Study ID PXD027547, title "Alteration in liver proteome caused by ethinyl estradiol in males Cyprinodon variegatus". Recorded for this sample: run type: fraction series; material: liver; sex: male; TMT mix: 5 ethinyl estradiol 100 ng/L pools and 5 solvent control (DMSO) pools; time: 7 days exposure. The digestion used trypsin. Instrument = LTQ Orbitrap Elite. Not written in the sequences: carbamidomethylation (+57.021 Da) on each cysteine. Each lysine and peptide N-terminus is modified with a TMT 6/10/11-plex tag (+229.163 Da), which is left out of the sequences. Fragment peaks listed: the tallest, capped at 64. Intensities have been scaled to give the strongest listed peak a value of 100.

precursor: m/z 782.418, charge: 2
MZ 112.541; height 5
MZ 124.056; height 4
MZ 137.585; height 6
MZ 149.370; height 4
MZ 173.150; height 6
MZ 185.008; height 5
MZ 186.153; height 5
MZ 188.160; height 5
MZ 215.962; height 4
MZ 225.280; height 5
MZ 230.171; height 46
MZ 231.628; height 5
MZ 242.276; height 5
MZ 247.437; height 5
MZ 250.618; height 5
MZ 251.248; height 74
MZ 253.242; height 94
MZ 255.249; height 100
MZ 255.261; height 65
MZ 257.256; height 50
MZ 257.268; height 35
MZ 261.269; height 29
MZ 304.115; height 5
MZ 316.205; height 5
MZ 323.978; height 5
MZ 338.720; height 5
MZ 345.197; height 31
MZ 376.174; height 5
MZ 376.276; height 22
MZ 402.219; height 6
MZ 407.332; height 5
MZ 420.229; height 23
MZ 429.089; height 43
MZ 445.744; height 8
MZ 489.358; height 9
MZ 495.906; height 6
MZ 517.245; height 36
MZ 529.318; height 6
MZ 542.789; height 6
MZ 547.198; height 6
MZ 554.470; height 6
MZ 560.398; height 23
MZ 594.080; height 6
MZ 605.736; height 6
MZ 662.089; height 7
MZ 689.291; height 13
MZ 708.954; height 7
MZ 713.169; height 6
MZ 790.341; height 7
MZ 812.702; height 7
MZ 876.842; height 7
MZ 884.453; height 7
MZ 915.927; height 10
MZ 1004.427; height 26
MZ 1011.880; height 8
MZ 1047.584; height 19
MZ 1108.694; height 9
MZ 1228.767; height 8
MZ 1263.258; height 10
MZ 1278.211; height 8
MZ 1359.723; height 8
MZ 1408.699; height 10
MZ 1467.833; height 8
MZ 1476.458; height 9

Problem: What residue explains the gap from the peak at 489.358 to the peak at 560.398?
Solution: That is a gap of 71.040, so it matches alanine (A) (residue mass 71.037).

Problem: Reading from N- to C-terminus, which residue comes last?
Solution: Residue: lysine (K).

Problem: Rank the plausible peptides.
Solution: DGN(+0.98)GDTVDALK
Certainty: almost certain

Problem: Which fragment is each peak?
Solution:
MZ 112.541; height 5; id ?
MZ 124.056; height 4; id ?
MZ 137.585; height 6; id ?
MZ 149.370; height 4; id ?
MZ 173.150; height 6; id ?
MZ 185.008; height 5; id ?
MZ 186.153; height 5; id ?
MZ 188.160; height 5; id ?
MZ 215.962; height 4; id ?
MZ 225.280; height 5; id ?
MZ 230.171; height 46; id cleaved tag
MZ 231.628; height 5; id ?
MZ 242.276; height 5; id ?
MZ 247.437; height 5; id ?
MZ 250.618; height 5; id ?
MZ 251.248; height 74; id ?
MZ 253.242; height 94; id ?
MZ 255.249; height 100; id ?
MZ 255.261; height 65; id ?
MZ 257.256; height 50; id ?
MZ 257.268; height 35; id ?
MZ 261.269; height 29; id ?
MZ 304.115; height 5; id ?
MZ 316.205; height 5; id ?
MZ 323.978; height 5; id ?
MZ 338.720; height 5; id ?
MZ 345.197; height 31; id b1
MZ 376.174; height 5; id ?
MZ 376.276; height 22; id y1
MZ 402.219; height 6; id b2
MZ 407.332; height 5; id ?
MZ 420.229; height 23; id ?
MZ 429.089; height 43; id ?
MZ 445.744; height 8; id ?
MZ 489.358; height 9; id y2
MZ 495.906; height 6; id ?
MZ 517.245; height 36; id b3
MZ 529.318; height 6; id ?
MZ 542.789; height 6; id ?
MZ 547.198; height 6; id ?
MZ 554.470; height 6; id ?
MZ 560.398; height 23; id y3
MZ 594.080; height 6; id ?
MZ 605.736; height 6; id ?
MZ 662.089; height 7; id ?
MZ 689.291; height 13; id b5
MZ 708.954; height 7; id ?
MZ 713.169; height 6; id ?
MZ 790.341; height 7; id b6
MZ 812.702; height 7; id ?
MZ 876.842; height 7; id ?
MZ 884.453; height 7; id ?
MZ 915.927; height 10; id ?
MZ 1004.427; height 26; id b8
MZ 1011.880; height 8; id ?
MZ 1047.584; height 19; id y8
MZ 1108.694; height 9; id ?
MZ 1228.767; height 8; id ?
MZ 1263.258; height 10; id ?
MZ 1278.211; height 8; id ?
MZ 1359.723; height 8; id ?
MZ 1408.699; height 10; id ?
MZ 1467.833; height 8; id ?
MZ 1476.458; height 9; id ?

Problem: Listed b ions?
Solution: b1, b2, b3, b5, b6 and b8.

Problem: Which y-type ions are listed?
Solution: y1, y2, y3 and y8.

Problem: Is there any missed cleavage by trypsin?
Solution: No, none.

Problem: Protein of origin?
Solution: Caspase-3 (A0A3Q2DFW7), residues 12 to 22 (other genes whose proteins hold it: 1).